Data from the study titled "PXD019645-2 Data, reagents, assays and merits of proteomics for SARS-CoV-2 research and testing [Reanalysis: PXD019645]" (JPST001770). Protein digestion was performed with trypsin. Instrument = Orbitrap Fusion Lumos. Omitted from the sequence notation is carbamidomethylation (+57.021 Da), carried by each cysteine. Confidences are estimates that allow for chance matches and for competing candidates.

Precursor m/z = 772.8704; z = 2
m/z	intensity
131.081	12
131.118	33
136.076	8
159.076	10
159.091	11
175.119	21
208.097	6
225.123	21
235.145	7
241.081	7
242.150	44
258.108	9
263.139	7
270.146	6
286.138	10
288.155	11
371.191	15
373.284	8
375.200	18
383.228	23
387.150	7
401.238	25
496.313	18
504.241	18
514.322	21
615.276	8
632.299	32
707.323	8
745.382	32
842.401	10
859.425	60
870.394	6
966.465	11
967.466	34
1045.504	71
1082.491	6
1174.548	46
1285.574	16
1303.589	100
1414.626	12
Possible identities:
#1 LQEEWNLQEAER 99%
PTMs: none
Chemical formula: C66H101N19O24
Calculated mass: 1543.7267 Da
Precursor error: -0.3 ppm
Bonds covered: 9 of 11
Labelled peaks:
159.091: imm(W)
175.119: y1
225.123: b2-NH3
242.150: b2
258.108: int. QE
371.191: b3
375.200: y3
387.150: int. QEE
504.241: y4
615.276: y5-NH3
632.299: y5
707.323: y11-H2O++
745.382: y6
842.401: y7-NH3
859.425: y7
1045.504: y8
1174.548: y9
1285.574: y10-H2O
1303.589: y10
1414.626: y11-NH3